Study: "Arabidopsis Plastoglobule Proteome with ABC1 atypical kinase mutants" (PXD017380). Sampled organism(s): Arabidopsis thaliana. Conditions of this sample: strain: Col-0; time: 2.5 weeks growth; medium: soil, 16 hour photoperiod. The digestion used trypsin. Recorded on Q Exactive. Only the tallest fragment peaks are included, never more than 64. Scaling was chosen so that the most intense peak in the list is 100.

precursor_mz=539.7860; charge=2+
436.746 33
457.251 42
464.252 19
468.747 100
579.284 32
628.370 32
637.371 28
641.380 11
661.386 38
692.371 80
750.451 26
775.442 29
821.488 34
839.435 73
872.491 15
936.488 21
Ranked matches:
1) AAPFLDIM(ox)GK, probability 99%
Formula: C49H79N11O14S
Calculated mass: 1077.5529 Da
Matched intensity: 71%
Bond coverage: 5 of 9
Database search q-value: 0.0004
Order not shown by the fragments: I7-K10
Ions assigned: 468.75 -> y8++ | 692.37 -> y6+ | 839.44 -> y7+ | 436.75 -> y8-CH4SO++ | 628.37 -> y6-CH4SO+ | 579.28 -> y5+ | 775.44 -> y7-CH4SO+ | 936.49 -> y8+ | 464.25 -> y4+ | 872.49 -> y8-CH4SO+